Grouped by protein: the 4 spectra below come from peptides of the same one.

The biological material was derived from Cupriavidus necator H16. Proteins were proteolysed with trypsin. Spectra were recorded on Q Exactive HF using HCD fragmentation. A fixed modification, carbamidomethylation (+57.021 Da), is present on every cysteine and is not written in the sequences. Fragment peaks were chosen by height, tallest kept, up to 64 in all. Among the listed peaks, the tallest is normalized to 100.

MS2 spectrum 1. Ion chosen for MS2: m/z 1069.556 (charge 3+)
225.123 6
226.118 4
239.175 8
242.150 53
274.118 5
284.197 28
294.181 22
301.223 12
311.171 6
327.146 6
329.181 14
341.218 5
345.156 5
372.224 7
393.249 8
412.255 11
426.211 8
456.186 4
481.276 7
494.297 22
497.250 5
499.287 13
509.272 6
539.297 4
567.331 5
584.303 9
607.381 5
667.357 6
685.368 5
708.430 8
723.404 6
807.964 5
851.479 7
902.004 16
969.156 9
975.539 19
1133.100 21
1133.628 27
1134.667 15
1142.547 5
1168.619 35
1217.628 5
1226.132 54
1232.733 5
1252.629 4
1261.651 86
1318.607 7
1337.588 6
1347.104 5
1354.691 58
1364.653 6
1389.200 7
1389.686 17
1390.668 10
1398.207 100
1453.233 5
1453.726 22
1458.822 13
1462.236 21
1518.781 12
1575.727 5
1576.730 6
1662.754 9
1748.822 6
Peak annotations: internal-PQ 226.12 | internal-LQ 242.15 | internal-SW 274.12 | b3 284.20 | y2 294.18 | internal-LQS-18 311.17 | internal-SWA-18 327.15 | internal-LQS 329.18 | internal-VLQ 341.22 | internal-SWA 345.16 | y3 393.25 | b4 412.26 | b5-18 481.28 | y4 494.30 | b5 499.29 | y10(2+) 567.33 | y5 607.38 | b6-18 667.36 | b6 685.37 | y6 708.43 | y14(2+) 807.96 | y15(2+) 851.48 | y16(2+) 902.00 | y17(2+) 975.54 | y19(2+) 1133.10 | y20(2+) 1168.62 | y21-17(2+) 1217.63 | y21(2+) 1226.13 | y11 1232.73 | y22(2+) 1261.65 | y23(2+) 1354.69 | y24-18(2+) 1389.20 | y24-17(2+) 1389.69 | y24(2+) 1398.21 | y25-18(2+) 1453.23 | y25-17(2+) 1453.73 | y13 1458.82 | y25(2+) 1462.24 | y26(2+) 1518.78
Peptide matches:
#1 AVLQSWADAEWFTSRPEVPQSLTITVFK (confidence 99%)

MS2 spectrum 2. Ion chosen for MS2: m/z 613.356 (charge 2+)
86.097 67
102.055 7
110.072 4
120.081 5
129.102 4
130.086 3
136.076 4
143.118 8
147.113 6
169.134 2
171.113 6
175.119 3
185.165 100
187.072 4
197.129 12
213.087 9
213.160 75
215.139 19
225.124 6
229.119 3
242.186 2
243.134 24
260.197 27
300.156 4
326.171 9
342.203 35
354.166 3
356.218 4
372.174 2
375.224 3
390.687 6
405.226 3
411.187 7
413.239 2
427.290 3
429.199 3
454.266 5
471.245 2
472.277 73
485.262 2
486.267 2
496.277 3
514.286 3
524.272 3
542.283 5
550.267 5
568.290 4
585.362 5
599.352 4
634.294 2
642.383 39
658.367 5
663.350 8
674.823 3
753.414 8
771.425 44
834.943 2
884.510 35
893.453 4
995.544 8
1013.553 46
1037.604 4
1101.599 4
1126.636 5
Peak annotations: L/I immonium 86.10 | E immonium 102.06 | y1-18 129.10 | y1-17 130.09 | internal-GL-28 143.12 | y1 147.11 | internal-GL 171.11 | a2 185.17 | internal-EG 187.07 | internal-PD 213.09 | b2 213.16 | internal-LE-28 215.14 | internal-LE-18 225.12 | internal-DL 229.12 | y2-18 242.19 | internal-LE 243.13 | y2 260.20 | internal-IEG 300.16 | internal-LPD 326.17 | b3 342.20 | internal-EIE-18 354.17 | internal-LEI 356.22 | internal-EIE 372.17 | y3 375.22 | internal-IEGL 413.24 | internal-EIEG 429.20 | y4-18 454.27 | y4 472.28 | internal-LEIE 485.26 | y5 585.36 | y6 642.38 | y7-18 753.41 | y7 771.43 | y8 884.51 | y9-18 995.54 | y9 1013.55 | y10 1126.64
Peptide matches:
#1 VLEIEGLPDLK (confidence 99%)

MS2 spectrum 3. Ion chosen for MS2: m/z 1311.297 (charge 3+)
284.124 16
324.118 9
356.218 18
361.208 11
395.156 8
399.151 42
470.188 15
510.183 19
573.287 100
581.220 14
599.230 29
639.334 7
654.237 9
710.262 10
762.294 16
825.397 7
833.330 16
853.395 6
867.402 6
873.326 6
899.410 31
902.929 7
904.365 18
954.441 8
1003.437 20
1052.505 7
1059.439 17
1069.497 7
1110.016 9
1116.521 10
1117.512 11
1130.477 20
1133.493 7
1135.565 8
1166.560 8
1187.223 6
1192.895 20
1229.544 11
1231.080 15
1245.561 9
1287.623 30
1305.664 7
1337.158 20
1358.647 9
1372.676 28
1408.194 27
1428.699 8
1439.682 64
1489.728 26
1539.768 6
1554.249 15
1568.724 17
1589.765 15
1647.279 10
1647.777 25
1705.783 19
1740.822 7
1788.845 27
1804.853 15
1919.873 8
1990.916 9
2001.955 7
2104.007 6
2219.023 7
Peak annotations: internal-PDA 284.12 | b3 356.22 | y3 361.21 | internal-PDAD 399.15 | internal-PDADA 470.19 | y5 573.29 | internal-PDADAE 599.23 | b6 639.33 | internal-PNDPDD 654.24 | b8 825.40 | y15(2+) 853.40 | y8 899.41 | y16(2+) 902.93 | b9 954.44 | y19(2+) 1052.51 | y9 1059.44 | y20(2+) 1110.02 | b10 1117.51 | y10 1130.48 | y21(2+) 1166.56 | y33(3+) 1192.90 | y11 1229.54 | y22(2+) 1231.08 | y23(2+) 1287.62 | y24(2+) 1337.16 | b13 1358.65 | y25(2+) 1372.68 | y26(2+) 1408.19 | y13 1439.68 | y27(2+) 1489.73 | y28(2+) 1554.25 | y14 1568.72 | y29(2+) 1589.77 | y30(2+) 1647.28 | y30(2+)+i 1647.78 | y15 1705.78 | y33(2+) 1788.85 | y16 1804.85 | y17 1919.87 | y18 1990.92 | y19 2104.01 | y20 2219.02
Peptide matches:
#1 LLEPDADAEYAAVIEIDLADVHEPIVACPNDPDDVK (confidence 99%)

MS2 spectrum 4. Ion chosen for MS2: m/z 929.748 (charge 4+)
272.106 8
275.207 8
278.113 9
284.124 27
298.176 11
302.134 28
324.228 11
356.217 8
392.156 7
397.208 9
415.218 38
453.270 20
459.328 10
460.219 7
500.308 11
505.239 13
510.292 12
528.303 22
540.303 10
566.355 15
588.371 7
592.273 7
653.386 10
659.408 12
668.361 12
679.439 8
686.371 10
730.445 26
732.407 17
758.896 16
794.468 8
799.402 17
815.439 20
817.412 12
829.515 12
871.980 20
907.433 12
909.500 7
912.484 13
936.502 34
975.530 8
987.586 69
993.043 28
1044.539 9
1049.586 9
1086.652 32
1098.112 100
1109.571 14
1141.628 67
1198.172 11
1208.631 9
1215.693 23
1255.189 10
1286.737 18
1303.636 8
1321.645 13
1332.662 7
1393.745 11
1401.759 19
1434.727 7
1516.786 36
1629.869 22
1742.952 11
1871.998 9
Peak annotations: y2 275.21 | internal-YN 278.11 | b3-18 284.12 | internal-ISP 298.18 | b3 302.13 | internal-PLI 324.23 | internal-ELL 356.22 | internal-GGYN 392.16 | b4-18 397.21 | b4 415.22 | internal-PLIE 453.27 | y4 459.33 | a5 500.31 | b5-18 510.29 | b5 528.30 | internal-PLIEL 566.36 | y5 588.37 | y6 659.41 | b7-18 668.36 | internal-PLIELL 679.44 | b7 686.37 | y7 730.45 | y21(3+) 732.41 | y15(2+) 758.90 | b8-18 799.40 | y16(2+) 815.44 | b8 817.41 | y8 829.52 | y17(2+) 871.98 | b9-18 912.48 | y18(2+) 936.50 | y10 987.59 | y19(2+) 993.04 | b11 1044.54 | y20(2+) 1049.59 | y11 1086.65 | y21(2+) 1098.11 | y22(2+) 1141.63 | y23(2+) 1198.17 | y12 1215.69 | y24(2+) 1255.19 | y13 1286.74 | b13-18 1303.64 | b13 1321.65 | y27(2+) 1393.75 | y14 1401.76 | b14 1434.73 | y15 1516.79 | y16 1629.87 | y17 1742.95 | y18 1872.00
Peptide matches:
#1 ATELLGTMLGGYNISPLIELLDDAEVGTVAAEALKK (confidence 99%)

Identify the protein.
Aconitate hydratase B (acnB, Q0K3Q9).

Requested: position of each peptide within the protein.
ATELLGTMLGGYNISPLIELLDDAEVGTVAAEALKK (86-121), AVLQSWADAEWFTSRPEVPQSLTITVFK (145-172), VLEIEGLPDLK (581-591), LLEPDADAEYAAVIEIDLADVHEPIVACPNDPDDVK (660-695).

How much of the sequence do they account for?
covered=111; length=863 residues; coverage=13%